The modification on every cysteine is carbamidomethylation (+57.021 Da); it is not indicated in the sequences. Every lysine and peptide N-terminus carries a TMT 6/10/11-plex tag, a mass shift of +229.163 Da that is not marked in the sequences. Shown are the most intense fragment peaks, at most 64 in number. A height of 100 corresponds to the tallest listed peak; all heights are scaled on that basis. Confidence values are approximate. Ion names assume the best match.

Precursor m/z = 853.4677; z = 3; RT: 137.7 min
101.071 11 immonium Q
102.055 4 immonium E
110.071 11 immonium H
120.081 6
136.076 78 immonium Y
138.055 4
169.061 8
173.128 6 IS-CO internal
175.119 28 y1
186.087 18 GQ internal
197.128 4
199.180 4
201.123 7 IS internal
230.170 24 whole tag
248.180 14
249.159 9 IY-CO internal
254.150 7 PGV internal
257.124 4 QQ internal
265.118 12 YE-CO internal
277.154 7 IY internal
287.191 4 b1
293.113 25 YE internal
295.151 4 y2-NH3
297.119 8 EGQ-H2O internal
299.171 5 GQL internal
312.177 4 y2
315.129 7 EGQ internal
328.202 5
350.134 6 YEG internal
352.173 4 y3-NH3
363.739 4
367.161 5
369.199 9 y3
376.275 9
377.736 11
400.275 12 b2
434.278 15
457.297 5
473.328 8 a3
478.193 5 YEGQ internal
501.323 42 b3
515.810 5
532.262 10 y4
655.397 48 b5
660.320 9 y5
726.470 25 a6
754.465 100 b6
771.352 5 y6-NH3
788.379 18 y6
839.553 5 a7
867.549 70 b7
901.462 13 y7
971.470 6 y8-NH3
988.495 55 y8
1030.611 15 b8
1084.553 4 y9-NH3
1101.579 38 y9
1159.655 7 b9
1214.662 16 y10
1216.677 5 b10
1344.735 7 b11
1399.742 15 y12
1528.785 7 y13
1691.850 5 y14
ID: GLTPGVIYEGQLISIQQYGHR [confident]
Mods: only the fixed ones
Molecular formula: C113[13C]4H185N30[15N]O33
Mass error: -1.7 ppm
Bond coverage: 19 of 20
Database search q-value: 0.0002
Protein: Fibronectin (Fn1, P11276)
Species: Mus musculus

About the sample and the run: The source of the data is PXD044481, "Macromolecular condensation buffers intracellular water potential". Organism: Mus musculus. Sample details: material: primary lung fibroblasts; tmt channels: control, hypoosmotic, hyperosmotic, low temperature, high temperature (duplicates) mixed in one run. Peptides were produced with trypsin as the protease. Instrument used: Q Exactive. Fragmentation used: HCD.